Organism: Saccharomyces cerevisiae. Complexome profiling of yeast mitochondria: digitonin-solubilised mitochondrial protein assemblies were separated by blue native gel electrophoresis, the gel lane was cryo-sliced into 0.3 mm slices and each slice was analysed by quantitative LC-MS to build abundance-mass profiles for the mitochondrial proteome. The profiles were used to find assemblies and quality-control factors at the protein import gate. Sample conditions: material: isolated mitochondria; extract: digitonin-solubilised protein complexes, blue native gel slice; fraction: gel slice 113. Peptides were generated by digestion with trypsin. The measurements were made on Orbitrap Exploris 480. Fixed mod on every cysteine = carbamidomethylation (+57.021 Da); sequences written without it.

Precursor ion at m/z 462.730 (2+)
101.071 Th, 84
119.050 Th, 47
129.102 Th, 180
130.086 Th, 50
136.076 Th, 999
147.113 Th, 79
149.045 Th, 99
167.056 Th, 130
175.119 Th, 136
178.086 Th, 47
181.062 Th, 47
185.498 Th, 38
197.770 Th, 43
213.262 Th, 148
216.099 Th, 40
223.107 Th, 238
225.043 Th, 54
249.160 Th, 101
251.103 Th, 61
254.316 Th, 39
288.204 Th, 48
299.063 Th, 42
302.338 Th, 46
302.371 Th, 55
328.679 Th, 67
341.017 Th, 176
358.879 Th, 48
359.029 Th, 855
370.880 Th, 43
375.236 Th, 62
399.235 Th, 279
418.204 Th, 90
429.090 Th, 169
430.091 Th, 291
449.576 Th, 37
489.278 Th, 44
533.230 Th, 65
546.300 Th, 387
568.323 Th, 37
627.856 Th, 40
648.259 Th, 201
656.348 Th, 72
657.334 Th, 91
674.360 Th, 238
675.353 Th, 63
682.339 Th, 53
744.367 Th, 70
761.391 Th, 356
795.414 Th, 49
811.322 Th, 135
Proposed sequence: YSQGNSLR 99%
Modified residues: none; Theoretical neutral mass: 923.4461 Da; Cleavages seen: 7 of 7; From protein: Mitochondrial ATPase complex subunit ATP10 (ATP10, P18496); Observed mass: 923.445 Da; Residues the ladder does not order: none
Peak labels: y1 at 175.119, y2 at 288.204, y3 at 375.236, y4 at 489.278, y5 at 546.300, y6 at 674.360, y7 at 761.391, b2 at 251.103, y6-H2O at 656.348, y6-NH3 at 657.334, y6-H2O++ at 328.679, y7-NH3 at 744.367, a2 at 223.107, int(SQ) at 216.099, imm(Q) at 101.071, imm(Y) at 136.076